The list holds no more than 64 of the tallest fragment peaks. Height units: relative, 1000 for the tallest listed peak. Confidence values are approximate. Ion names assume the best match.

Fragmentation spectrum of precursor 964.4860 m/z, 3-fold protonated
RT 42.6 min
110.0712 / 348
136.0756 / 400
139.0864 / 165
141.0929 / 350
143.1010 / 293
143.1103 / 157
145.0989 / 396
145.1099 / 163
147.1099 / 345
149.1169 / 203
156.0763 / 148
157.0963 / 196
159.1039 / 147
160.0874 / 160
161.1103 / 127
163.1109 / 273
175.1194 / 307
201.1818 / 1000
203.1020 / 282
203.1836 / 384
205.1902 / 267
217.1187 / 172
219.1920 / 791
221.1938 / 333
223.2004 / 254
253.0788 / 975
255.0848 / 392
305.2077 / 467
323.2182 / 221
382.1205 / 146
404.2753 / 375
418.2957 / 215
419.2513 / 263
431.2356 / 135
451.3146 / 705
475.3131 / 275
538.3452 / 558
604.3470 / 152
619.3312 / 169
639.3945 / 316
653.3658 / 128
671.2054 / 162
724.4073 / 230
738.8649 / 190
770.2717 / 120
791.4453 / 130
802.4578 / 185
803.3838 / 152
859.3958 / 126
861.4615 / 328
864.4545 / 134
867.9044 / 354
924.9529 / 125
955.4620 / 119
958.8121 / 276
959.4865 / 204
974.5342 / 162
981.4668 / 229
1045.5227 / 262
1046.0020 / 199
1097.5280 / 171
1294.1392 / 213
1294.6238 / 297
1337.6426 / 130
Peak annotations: 451.3146 y1 | 538.3452 y2 | 639.3945 y3 | 802.4578 y4 | 419.2513 b1 | 619.3312 b3 | 738.8649 b10++ | 803.3838 b11++ | 867.9044 b12++ | 981.4668 b14++ | 859.3958 b12-NH3++ | 958.8121 precursor-NH3+++ | 136.0756 Y immonium
Candidate peptides:
1. (itraq8)-NAESERDELQEELNQYTSK(itraq8)	very strong
Modified residues: an iTRAQ 8-plex tag on the N-terminus and an iTRAQ 8-plex tag on K19; Source protein: Putative myosin heavy chain, non-muscle-like (C7M84_023302, A0A3R7MQU7); Taxon: Penaeus vannamei; Observed mass: 2890.436 Da

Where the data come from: The sample was obtained from Penaeus vannamei. Shrimp (Penaeus vannamei) were injected with dsRNA against interferon regulatory factor (PvIRF) or control EGFP dsRNA, then infected with white spot syndrome virus 12 h later. Hepatopancreas was collected 12 h after infection, pooled into three subgroups per group, and profiled by iTRAQ quantitative proteomics. Recorded for this sample: material: hepatopancreas; treatment: white spot syndrome virus infection; time: 12 h post infection. The digesting enzyme was trypsin. Spectra were acquired on Q Exactive HF.